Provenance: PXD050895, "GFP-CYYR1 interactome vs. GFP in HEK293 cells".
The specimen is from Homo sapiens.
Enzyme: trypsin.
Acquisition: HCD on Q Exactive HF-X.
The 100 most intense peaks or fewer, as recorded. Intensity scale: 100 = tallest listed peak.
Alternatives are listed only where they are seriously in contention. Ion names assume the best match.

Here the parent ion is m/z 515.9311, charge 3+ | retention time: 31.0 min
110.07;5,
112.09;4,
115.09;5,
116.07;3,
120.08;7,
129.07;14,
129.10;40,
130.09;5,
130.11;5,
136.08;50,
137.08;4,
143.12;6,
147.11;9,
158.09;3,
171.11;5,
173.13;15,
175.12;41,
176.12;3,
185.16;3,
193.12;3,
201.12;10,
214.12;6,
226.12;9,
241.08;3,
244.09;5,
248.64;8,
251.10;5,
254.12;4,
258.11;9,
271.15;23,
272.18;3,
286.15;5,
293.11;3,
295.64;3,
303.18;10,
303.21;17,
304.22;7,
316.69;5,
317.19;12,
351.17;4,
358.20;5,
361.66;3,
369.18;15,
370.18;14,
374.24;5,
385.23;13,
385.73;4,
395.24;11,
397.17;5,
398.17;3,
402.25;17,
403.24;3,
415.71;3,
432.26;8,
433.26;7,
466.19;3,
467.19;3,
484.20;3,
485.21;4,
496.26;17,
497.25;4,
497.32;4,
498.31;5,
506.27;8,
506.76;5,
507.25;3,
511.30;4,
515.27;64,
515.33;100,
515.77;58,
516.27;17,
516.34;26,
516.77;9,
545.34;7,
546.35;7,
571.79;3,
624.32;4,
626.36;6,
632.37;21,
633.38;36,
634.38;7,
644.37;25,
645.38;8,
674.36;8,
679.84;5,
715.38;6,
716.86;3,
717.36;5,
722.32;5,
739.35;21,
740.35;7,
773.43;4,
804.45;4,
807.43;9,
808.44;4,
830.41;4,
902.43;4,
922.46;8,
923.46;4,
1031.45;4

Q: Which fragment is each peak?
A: y1 (175.12) | y2 (303.18) | y3 (402.25) | y5 (644.37) | y6 (807.43) | y7 (922.46) | b2 (271.15) | b4 (496.26) | b4^2+ (248.64) | b5 (624.32) | b6 (739.35) | b8 (1031.45) | y1-NH3 (158.09) | y2-NH3 (286.15) | y4-H2O (497.32) | y4-NH3 (498.31) | y5-H2O (626.36) | b2-NH3 (254.12) | b6-NH3 (722.32) | b6-NH3^2+ (361.66) | immonium R-NH3 (112.09) | immonium Y (136.08) | immonium Y isotope (137.08) | y1 isotope (176.12) | y3 isotope (403.24) | y5 isotope (645.38) | b6 isotope (740.35) | y6 isotope (808.44) | y7 isotope (923.46)

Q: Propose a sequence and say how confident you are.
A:
  RNPQQDYELVQR, very strong, 99%

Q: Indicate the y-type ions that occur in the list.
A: y1, y2, y3, y5, y6 and y7.

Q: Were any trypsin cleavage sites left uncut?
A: missed=1; after R1.

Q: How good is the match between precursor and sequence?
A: Computed m/z 515.9305, giving +1.2 ppm error.